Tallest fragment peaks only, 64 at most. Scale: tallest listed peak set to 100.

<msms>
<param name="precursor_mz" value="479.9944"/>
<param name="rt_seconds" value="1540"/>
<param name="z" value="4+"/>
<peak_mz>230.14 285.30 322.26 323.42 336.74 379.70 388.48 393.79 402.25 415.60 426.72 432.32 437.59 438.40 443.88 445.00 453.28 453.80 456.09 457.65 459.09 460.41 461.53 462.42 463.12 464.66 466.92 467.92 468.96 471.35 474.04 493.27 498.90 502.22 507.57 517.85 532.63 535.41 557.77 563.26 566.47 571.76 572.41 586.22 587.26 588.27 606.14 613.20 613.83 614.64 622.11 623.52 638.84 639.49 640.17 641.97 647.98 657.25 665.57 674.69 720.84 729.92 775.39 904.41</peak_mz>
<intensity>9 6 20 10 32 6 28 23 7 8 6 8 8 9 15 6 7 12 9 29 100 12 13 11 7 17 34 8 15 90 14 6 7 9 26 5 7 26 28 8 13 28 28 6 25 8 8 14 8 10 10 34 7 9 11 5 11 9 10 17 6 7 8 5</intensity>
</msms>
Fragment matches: 322.26 -> y(2), 459.09 -> y(3), 587.26 -> y(4), 775.39 -> y(6), 388.48 -> y(6)^2+, 904.41 -> y(7), 502.22 -> y(8)^2+, 566.47 -> y(9)^2+, 623.52 -> y(10)^2+, 535.41 -> b(2), 336.74 -> b(3)^2+, 393.79 -> b(4)^2+, 507.57 -> b(6)^2+, 571.76 -> b(7)^2+, 729.92 -> b(10)^2+, 588.27 -> y(4) 13C
Leading candidate: [+304.2071]-TEHNQVETSQHFR
ID confidence: confident
Error: +1.2 ppm
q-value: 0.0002

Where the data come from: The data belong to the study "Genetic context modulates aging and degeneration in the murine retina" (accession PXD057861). Biological source: Mus musculus. Experimental condition: material: retina; mixed conditions: nine mouse strains at 4, 12 and 18 months, both sexes, plus pooled carrier channel. Enzyme: trypsin. The fragmentation method was CID, and the measurements were made on Orbitrap Eclipse. Fragment m/z values are accurate only to about 0.5.